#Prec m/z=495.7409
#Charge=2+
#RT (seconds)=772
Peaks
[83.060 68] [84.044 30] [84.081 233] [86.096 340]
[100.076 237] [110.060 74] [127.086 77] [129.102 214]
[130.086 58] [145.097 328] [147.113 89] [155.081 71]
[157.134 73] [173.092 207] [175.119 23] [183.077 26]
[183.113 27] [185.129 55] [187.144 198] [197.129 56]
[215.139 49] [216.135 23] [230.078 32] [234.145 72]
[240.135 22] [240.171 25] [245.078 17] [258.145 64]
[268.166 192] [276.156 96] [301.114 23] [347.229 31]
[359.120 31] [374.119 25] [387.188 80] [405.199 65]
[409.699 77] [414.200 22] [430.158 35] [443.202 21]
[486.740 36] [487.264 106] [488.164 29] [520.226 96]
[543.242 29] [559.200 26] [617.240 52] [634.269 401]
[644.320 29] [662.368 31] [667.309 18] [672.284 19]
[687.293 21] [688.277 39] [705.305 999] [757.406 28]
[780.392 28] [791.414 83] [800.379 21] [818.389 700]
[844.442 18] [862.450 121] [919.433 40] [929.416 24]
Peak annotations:
y_1 +K: 147.113
y_2 +E: 276.156
y_3 +E: 405.199
y_4 +D: 520.226
y_5 +N: 634.269
y_6 +A: 705.305
y_7 +L: 818.389
y_7^2+: 409.699
y_8 +T: 919.433
b_2 +AT: 173.092
y_1-H2O: 129.102
y_1-NH3: 130.086
y_2-H2O: 258.145
y_3-H2O: 387.188
y_5-NH3: 617.240
y_6-H2O: 687.293
y_6-NH3: 688.277
y_7-H2O: 800.379
b_2-H2O: 155.081
b_3-H2O: 268.166
a_2: 145.097
p-H2O^2+: 486.740
internal-LA-CO: 157.134
internal-LA: 185.129
internal-TL-CO: 187.144
internal-TL-H2O: 197.129
internal-TL: 215.139
internal-ND: 230.078
internal-DE: 245.078
internal-AND: 301.114
internal-NDE: 359.120
internal-DEE: 374.119
internal-LAND: 414.200
internal-ANDE: 430.158
internal-NDEE: 488.164
E-H2O immonium: 84.044
K-NH3 immonium: 84.081
L/I immonium: 86.096
Ranked matches:
1) ATLANDEEK (near certain, 99%)
Modified residues: none
Formula: C40H67N11O18
Theoretical neutral mass: 989.4666 Da
Precursor mass error: +0.7 ppm
Matched intensity: 80%
Bond coverage: 8 of 8
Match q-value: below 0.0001
Probably co-isolated: KAESEVLSK, 2+, precursor 495.78. Ions: y_2 234.145, y_3 347.229, b_7 757.406, y_7 791.414, b_8 844.442, y_8 862.450

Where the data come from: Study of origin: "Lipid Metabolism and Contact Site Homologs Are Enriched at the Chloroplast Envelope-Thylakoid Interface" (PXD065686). Sample origin: Lathyrus oleraceus. Recorded for this sample: material: chloroplast membrane fraction; extract: sucrose gradient membrane fraction, in-gel tryptic digest. Digestion protease: trypsin. Instrument for these spectra: Orbitrap Eclipse.